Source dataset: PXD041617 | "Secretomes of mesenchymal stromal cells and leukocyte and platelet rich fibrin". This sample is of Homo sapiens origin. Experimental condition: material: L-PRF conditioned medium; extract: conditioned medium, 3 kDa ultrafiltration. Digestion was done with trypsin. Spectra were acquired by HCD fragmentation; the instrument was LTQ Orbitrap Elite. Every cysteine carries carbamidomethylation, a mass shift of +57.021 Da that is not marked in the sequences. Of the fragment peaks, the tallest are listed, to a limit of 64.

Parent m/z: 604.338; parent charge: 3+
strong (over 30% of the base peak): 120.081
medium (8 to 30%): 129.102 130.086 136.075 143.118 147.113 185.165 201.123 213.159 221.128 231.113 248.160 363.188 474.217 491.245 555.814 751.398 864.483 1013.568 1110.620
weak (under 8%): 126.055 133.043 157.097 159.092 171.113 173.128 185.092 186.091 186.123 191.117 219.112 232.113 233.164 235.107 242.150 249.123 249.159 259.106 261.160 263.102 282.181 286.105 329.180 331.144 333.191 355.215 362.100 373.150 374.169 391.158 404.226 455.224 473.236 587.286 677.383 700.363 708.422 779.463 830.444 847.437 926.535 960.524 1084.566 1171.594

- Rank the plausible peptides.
  VLVSLQSGYLFIQTDK [confident, 99%]

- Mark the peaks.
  {"imm. F": 120.081, "imm. Y": 136.075, "y1-H2O": 129.102, "y6": 751.398, "a2": 185.165, "y1": 147.113, "b2": 213.159, "y1-NH3": 130.086, "y3": 363.188, "y4": 491.245, "y7": 864.483, "internal SL": 201.123, "y4-NH3": 474.217, "y4-H2O": 473.236, "internal LF-CO": 233.164, "y10": 1171.594, "internal LQ": 242.150, "internal SL-CO": 173.128, "y9": 1084.566, "internal LF": 261.160, "internal SLQ": 329.180}